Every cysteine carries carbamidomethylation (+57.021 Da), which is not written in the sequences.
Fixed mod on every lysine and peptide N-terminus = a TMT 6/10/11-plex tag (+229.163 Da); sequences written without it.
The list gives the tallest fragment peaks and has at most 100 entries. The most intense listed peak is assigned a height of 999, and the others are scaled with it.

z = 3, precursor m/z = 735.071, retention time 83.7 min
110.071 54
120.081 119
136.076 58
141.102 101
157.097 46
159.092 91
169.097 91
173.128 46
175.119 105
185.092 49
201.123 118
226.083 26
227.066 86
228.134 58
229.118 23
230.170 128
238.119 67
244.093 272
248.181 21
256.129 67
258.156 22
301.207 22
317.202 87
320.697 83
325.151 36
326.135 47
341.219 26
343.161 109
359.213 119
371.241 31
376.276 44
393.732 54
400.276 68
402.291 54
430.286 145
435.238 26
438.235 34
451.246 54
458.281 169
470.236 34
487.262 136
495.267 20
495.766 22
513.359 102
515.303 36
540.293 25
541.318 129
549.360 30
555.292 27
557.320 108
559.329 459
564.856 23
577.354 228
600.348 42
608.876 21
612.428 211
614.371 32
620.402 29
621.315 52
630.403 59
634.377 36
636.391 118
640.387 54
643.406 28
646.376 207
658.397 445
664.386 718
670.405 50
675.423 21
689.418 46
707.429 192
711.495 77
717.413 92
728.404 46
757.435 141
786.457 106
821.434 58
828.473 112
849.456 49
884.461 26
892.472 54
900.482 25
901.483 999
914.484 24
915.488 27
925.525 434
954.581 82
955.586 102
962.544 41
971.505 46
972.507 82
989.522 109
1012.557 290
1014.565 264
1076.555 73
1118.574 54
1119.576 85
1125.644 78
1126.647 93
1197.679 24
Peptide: EVTVQDLLSPASIWLM[Oxidation]R
Assignment confidence: almost certain, 99%
Other contenders: none
Chemical formula: C96[13C]4H164N23[15N]O29S; Matched intensity: 53%; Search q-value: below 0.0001
Peak annotations: 159.092 Imm-W, 175.119 y1, 230.170 intact tag, 238.119 int. SPA-H2O, 256.129 int. SPA, 258.156 y2-CH4SO, 343.161 int. VQD, 359.213 b1, 371.241 y3-CH4SO, 430.286 a2, 435.238 y3, 458.281 b2, 495.267 y8^2, 495.766 y8^2+i, 541.318 b3-H2O, 555.292 int. PASIW, 557.320 y4-CH4SO, 559.329 b3, 621.315 y4, 630.403 a4, 640.387 b4-H2O, 658.397 b4, 670.405 y5-CH4SO, 757.435 y6-CH4SO, 786.457 b5, 821.434 y6, 828.473 y7-CH4SO, 884.461 b6-NH3, 892.472 y7, 901.483 b6, 914.484 y16-NH3^2, 925.525 y8-CH4SO, 971.505 y8-H2O, 989.522 y8, 1012.557 y9-CH4SO, 1014.565 b7, 1076.555 y9, 1125.644 y10-CH4SO, 1126.647 y10-CH4SO+i

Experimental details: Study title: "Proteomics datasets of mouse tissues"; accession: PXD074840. The sample was prepared from Mus musculus. Enzyme used for proteolysis: trypsin. Instrument and fragmentation method: Orbitrap Exploris 240, HCD.